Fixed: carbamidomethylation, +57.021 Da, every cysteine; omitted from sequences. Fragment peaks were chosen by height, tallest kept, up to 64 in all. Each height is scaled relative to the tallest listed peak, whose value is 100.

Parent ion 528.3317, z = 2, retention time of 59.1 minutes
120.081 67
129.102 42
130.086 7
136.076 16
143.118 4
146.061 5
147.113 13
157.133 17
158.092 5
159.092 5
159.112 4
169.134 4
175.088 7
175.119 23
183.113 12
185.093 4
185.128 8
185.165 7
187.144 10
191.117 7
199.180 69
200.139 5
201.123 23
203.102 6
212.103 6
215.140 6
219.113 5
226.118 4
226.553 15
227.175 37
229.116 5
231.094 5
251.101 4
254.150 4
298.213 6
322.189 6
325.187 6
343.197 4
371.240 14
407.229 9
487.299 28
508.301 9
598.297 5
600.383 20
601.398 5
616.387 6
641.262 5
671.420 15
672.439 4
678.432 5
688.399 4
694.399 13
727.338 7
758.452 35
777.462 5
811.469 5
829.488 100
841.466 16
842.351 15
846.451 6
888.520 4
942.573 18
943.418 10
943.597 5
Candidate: ILASAIGLAAR
Certainty: 99%
Modified residues: none
Molecular formula: C47H86N14O13
Calculated monoisotopic mass: 1054.6499 Da
Explained intensity: 45%
Backbone bonds with an ion: 7 of 10
From protein: Type II secretory pathway, component PulD (Ferpe_1676, H9UDZ1)
Peak annotations:
y9	829.488
a2	199.180
b2	227.175
y8	758.452
y5	487.299
y1	175.119
y6	600.383
y10	942.573
int(LA-CO)	157.133
y7	671.420
int(LA)	185.128
b3	298.213
y1-NH3	158.092
int(LASA)	343.197

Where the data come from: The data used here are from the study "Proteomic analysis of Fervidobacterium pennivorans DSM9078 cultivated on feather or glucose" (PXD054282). The analysed material came from Fervidobacterium pennivorans DSM 9078. Experimental condition: strain: DSM 9078; genome: CP003260. The sample was digested using trypsin. Instrument used: Orbitrap Exploris 480.